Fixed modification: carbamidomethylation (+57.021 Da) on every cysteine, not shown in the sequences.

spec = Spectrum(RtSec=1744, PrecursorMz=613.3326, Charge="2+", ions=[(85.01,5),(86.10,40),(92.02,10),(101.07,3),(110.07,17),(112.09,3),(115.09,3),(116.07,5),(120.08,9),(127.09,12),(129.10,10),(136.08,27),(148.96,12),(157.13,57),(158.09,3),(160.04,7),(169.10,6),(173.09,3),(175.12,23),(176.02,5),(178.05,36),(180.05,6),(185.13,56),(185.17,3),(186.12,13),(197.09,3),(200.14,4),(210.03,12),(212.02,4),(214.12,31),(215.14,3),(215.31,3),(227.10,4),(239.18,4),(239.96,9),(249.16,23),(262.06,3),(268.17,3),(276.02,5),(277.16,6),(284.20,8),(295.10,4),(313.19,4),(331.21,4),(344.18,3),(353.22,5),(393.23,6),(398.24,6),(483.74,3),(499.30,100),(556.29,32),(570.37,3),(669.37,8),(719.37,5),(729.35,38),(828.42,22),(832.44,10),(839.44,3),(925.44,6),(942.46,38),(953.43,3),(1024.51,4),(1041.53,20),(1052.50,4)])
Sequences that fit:
1. AIVNVDDPAGVR (99%)
Calculated mass: 1224.6463 Da
Share of listed intensity explained: 58%
Backbone bonds with an ion: 7 of 11
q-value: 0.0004
Precursor neutral mass: 1224.651 Da
Residues the ladder does not order: A1-I2, P8-A9, G10-V11
Fragment ions: 86.10 = L/I immonium; 112.09 = R-NH3 immonium; 157.13 = a2; 158.09 = y1-NH3; 169.10 = internal PA; 175.12 = y1; 185.13 = b2; 186.12 = internal VN-CO; 214.12 = internal VN; 284.20 = b3; 313.19 = internal VNV; 331.21 = y3; 398.24 = b4; 499.30 = y5; 729.35 = y7; 828.42 = y8; 925.44 = y9-NH3; 942.46 = y9; 1024.51 = y10-NH3; 1041.53 = y10

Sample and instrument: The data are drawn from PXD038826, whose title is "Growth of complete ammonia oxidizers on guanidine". Species sampled: Candidatus Nitrospira inopinata. For digestion, trypsin was used. The peptide ions were fragmented by HCD; the mass spectrometer was Q Exactive HF.